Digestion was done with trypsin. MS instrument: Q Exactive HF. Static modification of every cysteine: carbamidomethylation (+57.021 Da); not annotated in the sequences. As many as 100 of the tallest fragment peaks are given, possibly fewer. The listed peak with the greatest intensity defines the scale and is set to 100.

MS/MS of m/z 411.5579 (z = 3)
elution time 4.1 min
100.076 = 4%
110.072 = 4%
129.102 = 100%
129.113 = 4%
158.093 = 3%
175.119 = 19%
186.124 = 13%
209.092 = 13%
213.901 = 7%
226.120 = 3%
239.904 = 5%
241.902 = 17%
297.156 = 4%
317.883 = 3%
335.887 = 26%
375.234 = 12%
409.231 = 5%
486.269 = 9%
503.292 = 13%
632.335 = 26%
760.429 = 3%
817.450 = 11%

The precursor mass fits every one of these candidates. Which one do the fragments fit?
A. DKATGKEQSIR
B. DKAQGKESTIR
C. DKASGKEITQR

A. Matched b and y ion counts: 7 for A, 1 for B and 1 for C.

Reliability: 98%
Ion assignments:
- 632.335: y5+
- 175.119: y1+
- 503.292: y4+
- 375.234: y3+
- 817.450: y7+
- 486.269: y4-NH3+
- 409.231: y7++
- 297.156: b3-H2O+
- 129.113: Imm-R
- 760.429: y6+
- 226.120: b2-H2O+
- 158.093: y1-NH3+